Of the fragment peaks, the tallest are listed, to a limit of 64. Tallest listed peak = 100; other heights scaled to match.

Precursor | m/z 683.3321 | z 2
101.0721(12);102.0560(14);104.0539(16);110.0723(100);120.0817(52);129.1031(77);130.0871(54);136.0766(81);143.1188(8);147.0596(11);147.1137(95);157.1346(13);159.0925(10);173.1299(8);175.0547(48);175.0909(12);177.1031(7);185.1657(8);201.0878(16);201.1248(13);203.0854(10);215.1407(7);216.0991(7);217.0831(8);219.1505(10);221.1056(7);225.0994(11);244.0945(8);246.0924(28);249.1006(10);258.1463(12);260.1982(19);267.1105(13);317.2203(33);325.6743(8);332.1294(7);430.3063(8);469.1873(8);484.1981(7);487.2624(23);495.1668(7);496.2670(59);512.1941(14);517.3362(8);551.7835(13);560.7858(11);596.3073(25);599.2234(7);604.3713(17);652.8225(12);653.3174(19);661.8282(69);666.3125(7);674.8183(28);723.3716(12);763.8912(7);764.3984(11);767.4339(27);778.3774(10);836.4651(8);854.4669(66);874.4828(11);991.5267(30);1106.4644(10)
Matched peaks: 110.0723 = immonium H, 147.1137 = y1, 136.0766 = immonium Y, 129.1031 = y1-H2O, 854.4669 = y8, 496.2670 = y9²⁺, 130.0871 = y1-NH3, 175.0547 = b1, 317.2203 = y3, 991.5267 = y9, 674.8183 = p-NH3²⁺, 246.0924 = b2, 767.4339 = y7, 596.3073 = y11²⁺, 487.2624 = y9-H2O²⁺, 260.1982 = y2, 604.3713 = y6, 201.0878 = int. AE, 104.0539 = immonium M, 102.0560 = immonium E, 512.1941 = b4, 201.1248 = int. SL, 267.1105 = int. EH, 551.7835 = y10-H2O²⁺, 258.1463 = int. SLG, 225.0994 = int. HS, 147.0596 = a1, 560.7858 = y10²⁺, 1106.4644 = b10, 249.1006 = int. EH-H2O, 173.1299 = int. SL-CO, 517.3362 = y5, 430.3063 = y4, 599.2234 = b5, 484.1981 = a4
Ranking:
- [Carbamyl]-MAEHSYSSLGLK (secure, 99%)
Chemical formula: C58H92N16O20S; Theoretical neutral mass: 1364.6395 Da; Error: +7.5 ppm; Explained intensity: 73%; Bonds covered: 11 of 11; Observed mass: 1364.650 Da

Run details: The origin of the sample is Homo sapiens. The sample: method: Q Exactive, LC-MS/MS. The peptides result from digestion with trypsin. Precursors were fragmented using HCD.